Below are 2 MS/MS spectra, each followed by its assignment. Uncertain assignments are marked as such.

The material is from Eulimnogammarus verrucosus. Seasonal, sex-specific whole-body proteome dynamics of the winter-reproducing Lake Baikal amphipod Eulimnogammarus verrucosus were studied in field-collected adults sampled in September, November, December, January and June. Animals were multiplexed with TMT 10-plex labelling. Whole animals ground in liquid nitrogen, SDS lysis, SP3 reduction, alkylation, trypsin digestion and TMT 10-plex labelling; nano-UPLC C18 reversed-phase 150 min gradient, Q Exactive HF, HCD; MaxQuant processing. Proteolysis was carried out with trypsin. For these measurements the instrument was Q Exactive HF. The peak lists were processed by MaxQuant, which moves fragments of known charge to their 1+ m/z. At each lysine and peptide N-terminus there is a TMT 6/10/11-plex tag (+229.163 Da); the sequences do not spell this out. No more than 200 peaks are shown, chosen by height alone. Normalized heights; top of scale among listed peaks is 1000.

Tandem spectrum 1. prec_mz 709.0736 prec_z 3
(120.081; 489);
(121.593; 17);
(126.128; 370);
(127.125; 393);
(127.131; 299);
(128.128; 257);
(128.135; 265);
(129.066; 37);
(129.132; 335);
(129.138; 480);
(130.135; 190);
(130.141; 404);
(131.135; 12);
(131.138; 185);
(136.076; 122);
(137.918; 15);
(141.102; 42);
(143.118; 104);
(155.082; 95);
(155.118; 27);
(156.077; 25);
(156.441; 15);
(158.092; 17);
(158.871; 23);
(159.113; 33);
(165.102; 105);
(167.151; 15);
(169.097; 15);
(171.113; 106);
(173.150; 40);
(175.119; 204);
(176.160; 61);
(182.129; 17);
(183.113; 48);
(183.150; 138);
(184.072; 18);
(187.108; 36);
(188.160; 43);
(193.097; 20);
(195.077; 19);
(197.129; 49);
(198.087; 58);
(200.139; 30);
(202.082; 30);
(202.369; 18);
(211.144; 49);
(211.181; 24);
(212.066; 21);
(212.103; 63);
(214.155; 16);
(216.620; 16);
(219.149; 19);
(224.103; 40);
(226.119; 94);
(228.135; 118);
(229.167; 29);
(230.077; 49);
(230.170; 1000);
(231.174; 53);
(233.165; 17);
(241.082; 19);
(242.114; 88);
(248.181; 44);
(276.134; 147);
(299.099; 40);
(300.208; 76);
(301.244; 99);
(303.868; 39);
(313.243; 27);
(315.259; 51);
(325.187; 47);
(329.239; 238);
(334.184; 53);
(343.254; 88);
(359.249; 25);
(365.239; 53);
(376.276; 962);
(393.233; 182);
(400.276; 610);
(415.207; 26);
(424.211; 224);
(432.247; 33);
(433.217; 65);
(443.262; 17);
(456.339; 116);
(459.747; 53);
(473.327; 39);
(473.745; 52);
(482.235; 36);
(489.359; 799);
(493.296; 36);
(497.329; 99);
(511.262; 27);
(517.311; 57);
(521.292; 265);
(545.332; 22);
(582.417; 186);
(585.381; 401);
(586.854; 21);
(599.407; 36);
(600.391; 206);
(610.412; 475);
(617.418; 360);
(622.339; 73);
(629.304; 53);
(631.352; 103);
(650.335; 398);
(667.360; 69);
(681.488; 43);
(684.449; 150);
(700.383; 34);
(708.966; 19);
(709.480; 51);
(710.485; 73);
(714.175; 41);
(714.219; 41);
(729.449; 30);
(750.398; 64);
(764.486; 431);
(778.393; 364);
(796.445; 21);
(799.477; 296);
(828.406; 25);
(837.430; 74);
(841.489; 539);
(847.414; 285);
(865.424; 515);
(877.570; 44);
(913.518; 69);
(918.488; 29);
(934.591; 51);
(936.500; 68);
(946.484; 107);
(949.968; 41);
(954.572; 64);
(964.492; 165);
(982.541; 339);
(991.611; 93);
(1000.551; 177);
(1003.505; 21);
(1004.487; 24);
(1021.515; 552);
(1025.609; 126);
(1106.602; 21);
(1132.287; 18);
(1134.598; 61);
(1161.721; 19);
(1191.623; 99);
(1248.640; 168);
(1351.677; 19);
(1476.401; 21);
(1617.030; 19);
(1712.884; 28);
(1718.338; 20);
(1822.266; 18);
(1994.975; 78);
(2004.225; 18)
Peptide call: LLEVDNSVALPINTQIR as its M+1 isotope
Probability: 99%
Alternatives: none close
Labelled peaks: 175.119 -> y(1), 517.311 -> y(4), 631.352 -> y(5), 841.489 -> y(7), 954.572 -> y(8), 1025.609 -> y(9), 343.254 -> b(1), 456.339 -> b(2), 585.381 -> b(3), 684.449 -> b(4), 799.477 -> b(5), 913.518 -> b(6), 1000.551 -> b(7), 158.092 -> y(1)-NH3, 982.541 -> b(7)-H2O, 315.259 -> a(1), 230.170 -> cleaved tag, 126.128 -> reporter, 127.125 -> reporter, 127.131 -> reporter, 128.128 -> reporter, 128.135 -> reporter, 129.132 -> reporter, 129.138 -> reporter, 130.135 -> reporter, 130.141 -> reporter, 131.135 -> reporter, 131.138 -> reporter, 231.174 -> cleaved tag iso1

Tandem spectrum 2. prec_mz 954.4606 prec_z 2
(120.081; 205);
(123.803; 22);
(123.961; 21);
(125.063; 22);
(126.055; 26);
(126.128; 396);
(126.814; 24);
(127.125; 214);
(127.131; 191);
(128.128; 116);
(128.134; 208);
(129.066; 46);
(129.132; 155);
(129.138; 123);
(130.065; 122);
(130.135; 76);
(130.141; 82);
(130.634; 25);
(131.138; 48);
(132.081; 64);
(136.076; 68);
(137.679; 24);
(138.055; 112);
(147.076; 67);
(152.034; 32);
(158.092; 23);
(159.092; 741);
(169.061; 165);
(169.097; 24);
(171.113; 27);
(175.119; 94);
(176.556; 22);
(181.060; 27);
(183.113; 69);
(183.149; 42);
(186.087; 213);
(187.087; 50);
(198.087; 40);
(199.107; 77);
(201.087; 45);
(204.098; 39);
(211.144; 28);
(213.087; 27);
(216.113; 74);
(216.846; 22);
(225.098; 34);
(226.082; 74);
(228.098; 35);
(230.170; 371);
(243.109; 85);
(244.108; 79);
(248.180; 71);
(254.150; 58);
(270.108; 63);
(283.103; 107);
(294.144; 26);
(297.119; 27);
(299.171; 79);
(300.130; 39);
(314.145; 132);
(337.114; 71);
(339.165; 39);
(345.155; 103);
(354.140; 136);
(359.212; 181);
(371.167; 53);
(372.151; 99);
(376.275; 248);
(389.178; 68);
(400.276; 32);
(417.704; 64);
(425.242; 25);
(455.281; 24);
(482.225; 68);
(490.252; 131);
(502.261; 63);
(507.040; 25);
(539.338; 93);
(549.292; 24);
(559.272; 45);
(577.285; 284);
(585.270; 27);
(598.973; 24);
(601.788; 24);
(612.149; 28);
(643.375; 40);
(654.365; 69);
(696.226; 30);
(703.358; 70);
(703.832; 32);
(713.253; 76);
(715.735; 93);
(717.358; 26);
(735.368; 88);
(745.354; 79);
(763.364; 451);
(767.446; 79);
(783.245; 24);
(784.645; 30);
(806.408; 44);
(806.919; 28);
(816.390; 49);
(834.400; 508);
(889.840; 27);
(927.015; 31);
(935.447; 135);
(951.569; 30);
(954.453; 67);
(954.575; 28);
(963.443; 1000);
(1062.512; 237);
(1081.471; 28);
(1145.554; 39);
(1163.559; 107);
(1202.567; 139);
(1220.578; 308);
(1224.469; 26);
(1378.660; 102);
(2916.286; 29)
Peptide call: EMSWAIDTFANTVGH
Probability: 40%
Alternatives: EMSWIADTFANTVGH (confidence 10%); anything else (confidence 50%)
Labelled peaks for the leading candidate: 1145.554 -> y(11), 359.212 -> b(1), 490.252 -> b(2), 577.285 -> b(3), 763.364 -> b(4), 834.400 -> b(5), 1062.512 -> b(7), 1163.559 -> b(8), 559.272 -> b(3)-H2O, 816.390 -> b(5)-H2O, 549.292 -> a(3), 735.368 -> a(4), 806.408 -> a(5), 345.155 -> internal SWA, 120.081 -> F immonium, 159.092 -> W immonium, 230.170 -> cleaved tag, 126.128 -> reporter, 127.125 -> reporter, 127.131 -> reporter, 128.128 -> reporter, 128.134 -> reporter, 129.132 -> reporter, 129.138 -> reporter, 130.135 -> reporter, 130.141 -> reporter, 131.138 -> reporter